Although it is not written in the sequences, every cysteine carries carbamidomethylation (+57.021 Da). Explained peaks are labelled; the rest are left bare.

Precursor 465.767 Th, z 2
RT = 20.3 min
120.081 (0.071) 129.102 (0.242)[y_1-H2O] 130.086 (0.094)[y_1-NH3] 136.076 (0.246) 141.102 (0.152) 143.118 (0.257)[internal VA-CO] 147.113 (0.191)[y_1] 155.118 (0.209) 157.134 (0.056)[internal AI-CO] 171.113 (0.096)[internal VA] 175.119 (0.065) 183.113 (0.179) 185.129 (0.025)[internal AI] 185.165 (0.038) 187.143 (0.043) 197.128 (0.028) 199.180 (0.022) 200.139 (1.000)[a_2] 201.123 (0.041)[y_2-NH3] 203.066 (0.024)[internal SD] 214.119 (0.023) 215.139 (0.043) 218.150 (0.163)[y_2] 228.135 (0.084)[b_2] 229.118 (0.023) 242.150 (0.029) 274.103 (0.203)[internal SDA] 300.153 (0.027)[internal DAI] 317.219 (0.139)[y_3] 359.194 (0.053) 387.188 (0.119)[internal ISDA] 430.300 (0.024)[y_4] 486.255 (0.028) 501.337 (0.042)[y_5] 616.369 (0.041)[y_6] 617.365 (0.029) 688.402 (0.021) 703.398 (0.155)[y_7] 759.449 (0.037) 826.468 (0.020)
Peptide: NISDAIVAK
P(correct): 99%
Chemical formula: C40H71N11O14; Intensity explained: 69%; Bonds covered: 7 of 8; Measured neutral mass: 929.519 Da; Residues the ladder does not order: N1-I2

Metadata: The digest was prepared with trypsin. The mass spectrometer used was Q Exactive HF, with HCD as the fragmentation method.